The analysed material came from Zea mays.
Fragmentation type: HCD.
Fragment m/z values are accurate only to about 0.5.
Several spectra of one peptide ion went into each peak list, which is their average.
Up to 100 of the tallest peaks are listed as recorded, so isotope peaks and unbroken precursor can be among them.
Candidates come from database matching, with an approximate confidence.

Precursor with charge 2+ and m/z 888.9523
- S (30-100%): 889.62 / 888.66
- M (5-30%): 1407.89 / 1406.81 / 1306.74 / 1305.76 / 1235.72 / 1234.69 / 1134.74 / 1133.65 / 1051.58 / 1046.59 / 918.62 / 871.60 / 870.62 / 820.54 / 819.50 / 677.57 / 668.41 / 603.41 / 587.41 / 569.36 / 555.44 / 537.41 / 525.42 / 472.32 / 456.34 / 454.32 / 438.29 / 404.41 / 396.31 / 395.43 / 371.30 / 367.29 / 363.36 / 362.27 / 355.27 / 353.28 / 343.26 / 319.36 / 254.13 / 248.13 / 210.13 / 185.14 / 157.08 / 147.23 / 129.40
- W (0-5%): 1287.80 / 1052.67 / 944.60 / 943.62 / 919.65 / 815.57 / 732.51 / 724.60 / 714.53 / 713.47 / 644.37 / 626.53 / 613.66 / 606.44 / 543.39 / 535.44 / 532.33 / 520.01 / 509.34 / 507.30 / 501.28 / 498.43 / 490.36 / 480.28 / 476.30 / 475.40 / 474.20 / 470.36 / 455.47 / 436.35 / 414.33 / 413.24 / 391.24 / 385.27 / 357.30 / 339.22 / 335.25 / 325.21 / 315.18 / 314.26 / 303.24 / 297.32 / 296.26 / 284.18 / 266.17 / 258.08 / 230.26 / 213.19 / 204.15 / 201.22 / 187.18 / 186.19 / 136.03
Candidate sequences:
  SPSVTATSQVSEANVATK (0.99)
Modified residues: none
Matched intensity: 36%
Fragment assignments:
  1406.81 y14
  1234.69 y12
  254.13 b3-H2O
  819.50 y8
  1133.65 y11
  1305.76 y13
  185.14 b2
  353.28 b4-H2O
  319.36 y3
  454.32 b5-H2O
  1235.72 y12 13C
  918.62 y9
  1407.89 y14 13C
  525.42 b6-H2O
  472.32 b5
  371.30 b4
  147.23 y1
  1046.59 y10
  820.54 y8 13C
  1134.74 y11 13C
  343.26 a4
  603.41 y6
  157.08 a2
  1306.74 y13 13C
  248.13 y2
  543.39 b6
  532.33 y5
  919.65 y9 13C
  732.51 y7
  644.37 b7
  713.47 b8-H2O
  230.26 y2-H2O
  455.47 b5-H2O 13C